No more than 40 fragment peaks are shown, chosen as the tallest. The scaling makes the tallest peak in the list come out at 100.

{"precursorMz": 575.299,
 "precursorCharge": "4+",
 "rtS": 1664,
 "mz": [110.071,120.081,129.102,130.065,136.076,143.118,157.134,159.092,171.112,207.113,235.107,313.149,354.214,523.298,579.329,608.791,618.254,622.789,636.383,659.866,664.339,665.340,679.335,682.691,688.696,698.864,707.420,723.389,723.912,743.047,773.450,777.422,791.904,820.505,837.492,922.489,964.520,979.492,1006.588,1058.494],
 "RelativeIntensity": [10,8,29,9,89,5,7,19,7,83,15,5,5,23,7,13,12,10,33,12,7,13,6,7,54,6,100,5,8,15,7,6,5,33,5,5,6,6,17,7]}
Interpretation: AYGCDDKVKPSQWLAIYRGK
Confidence: confident
Chemical formula: C104H160N28O29S
Calculated monoisotopic mass: 2297.1627 Da
Explained intensity: 76%
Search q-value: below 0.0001
Source protein: PA14 domain-containing protein (Amuc_1246, B2URI6)
Position in protein: 218-237
Protein's organism: Akkermansia muciniphila
Order not fixed by the main ion series: G3-D6, P10-Q12, Y17-K20
Matched peaks:
129.102 y1-H2O
136.076 Y immonium
159.092 W immonium
207.113 a2
235.107 b2
313.149 internal PSQ
354.214 y6²⁺
523.298 y4
636.383 y5
659.866 y11²⁺
688.696 y18³⁺
707.420 y6
723.912 y12²⁺
743.047 y19³⁺
773.450 y13²⁺
820.505 y7
837.492 y14²⁺
1006.588 y8

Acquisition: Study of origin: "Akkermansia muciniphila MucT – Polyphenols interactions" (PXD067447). Species sampled: Akkermansia muciniphila ATCC BAA-835. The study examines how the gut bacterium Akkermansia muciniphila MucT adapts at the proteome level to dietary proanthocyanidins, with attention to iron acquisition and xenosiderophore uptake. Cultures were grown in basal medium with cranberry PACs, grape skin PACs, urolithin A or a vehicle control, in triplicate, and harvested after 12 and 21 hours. Conditions of this sample: strain: MucT (ATCC BAA-835); material: cells; medium: basal medium; treatment: vehicle control; time: 21 h. Digestion: trypsin. Peptides were fragmented with HCD and the spectra were recorded on Orbitrap Exploris 480.